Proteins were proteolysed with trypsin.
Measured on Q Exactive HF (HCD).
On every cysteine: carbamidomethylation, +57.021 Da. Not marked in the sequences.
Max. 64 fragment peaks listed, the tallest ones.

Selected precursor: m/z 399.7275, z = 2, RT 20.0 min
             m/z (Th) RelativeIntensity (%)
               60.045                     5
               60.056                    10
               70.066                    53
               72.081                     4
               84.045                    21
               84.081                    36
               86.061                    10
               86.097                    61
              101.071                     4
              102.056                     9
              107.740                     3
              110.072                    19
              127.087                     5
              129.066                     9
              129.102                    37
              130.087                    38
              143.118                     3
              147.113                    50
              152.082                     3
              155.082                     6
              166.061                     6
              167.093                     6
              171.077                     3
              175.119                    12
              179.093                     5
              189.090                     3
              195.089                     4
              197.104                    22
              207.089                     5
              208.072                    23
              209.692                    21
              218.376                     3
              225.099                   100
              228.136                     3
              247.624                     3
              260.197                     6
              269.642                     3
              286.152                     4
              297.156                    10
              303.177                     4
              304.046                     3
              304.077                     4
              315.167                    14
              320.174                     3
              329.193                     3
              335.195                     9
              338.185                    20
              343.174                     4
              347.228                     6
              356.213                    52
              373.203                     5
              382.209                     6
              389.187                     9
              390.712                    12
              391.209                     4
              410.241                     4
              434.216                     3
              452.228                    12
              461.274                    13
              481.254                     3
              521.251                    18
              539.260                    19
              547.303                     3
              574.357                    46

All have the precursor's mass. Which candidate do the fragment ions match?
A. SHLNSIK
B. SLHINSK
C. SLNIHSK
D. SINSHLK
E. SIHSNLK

(A)
b and y ions matched in the spectrum: 10 for A, 4 for B, 3 for C, 5 for D and 6 for E.

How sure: 0.99
Labelled peaks: 60.05 a(1), 84.08 Imm-K-NH3, 86.10 Imm-L/I, 110.07 Imm-H, 129.10 y(1)-H2O, 130.09 y(1)-NH3, 147.11 y(1), 197.10 a(2), 207.09 b(2)-H2O, 225.10 b(2), 228.14 internal LN, 260.20 y(2), 297.16 internal LNS-H2O, 315.17 internal LNS, 320.17 b(3)-H2O, 338.19 b(3), 347.23 y(3), 356.21 y(6)++, 391.21 precursor-NH3++, 434.22 b(4)-H2O, 452.23 b(4), 461.27 y(4), 521.25 b(5)-H2O, 539.26 b(5), 574.36 y(5)